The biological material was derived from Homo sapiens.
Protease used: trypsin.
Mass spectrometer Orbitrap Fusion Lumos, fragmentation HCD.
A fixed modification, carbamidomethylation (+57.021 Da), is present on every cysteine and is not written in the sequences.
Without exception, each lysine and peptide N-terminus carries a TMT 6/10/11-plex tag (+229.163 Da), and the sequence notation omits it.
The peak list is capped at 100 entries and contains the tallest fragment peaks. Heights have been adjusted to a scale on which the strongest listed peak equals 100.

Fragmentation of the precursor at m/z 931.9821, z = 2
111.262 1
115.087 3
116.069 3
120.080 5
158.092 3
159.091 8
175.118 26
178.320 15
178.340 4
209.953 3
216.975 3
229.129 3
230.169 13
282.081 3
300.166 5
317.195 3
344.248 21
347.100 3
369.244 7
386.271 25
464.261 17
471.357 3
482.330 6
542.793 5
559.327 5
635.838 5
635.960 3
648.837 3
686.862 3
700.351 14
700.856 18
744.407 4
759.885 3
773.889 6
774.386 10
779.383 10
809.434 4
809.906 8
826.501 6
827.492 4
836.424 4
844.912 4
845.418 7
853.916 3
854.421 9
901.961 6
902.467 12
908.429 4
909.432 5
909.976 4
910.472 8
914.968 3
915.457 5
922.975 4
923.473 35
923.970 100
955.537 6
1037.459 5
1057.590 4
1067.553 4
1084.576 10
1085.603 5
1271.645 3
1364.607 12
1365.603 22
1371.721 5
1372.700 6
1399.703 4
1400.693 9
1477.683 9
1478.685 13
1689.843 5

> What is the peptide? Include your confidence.
- RLPTEEEWEFAAR - 0.99

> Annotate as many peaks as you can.
120.080 (imm F) | 158.092 (y1-NH3) | 159.091 (imm W) | 175.118 (y1) | 229.129 (y2-NH3) | 230.169 (whole tag) | 300.166 (y3-NH3) | 317.195 (y3) | 386.271 (b1) | 464.261 (y4) | 471.357 (a2) | 482.330 (b2-NH3) | 542.793 (b7 2+) | 635.838 (b8 2+) | 700.351 (b9 2+) | 700.856 (b9 2+ iso1) | 773.889 (b10 2+) | 774.386 (b10 2+ iso1) | 779.383 (y6) | 826.501 (b5) | 836.424 (b12-NH3 2+) | 844.912 (b12 2+) | 845.418 (b12 2+ iso1) | 908.429 (y7) | 922.975 (prec-H2O 2+) | 923.473 (prec-NH3 2+) | 955.537 (b6) | 1037.459 (y8) | 1067.553 (b7-NH3) | 1084.576 (b7) | 1364.607 (y11) | 1399.703 (b9) | 1477.683 (y12) | 1478.685 (y12 iso1)

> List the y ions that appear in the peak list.
y1, y3, y4, y6, y7, y8, y11 and y12.

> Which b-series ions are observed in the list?
b1, b5, b6, b7, b8, b9, b10 and b12.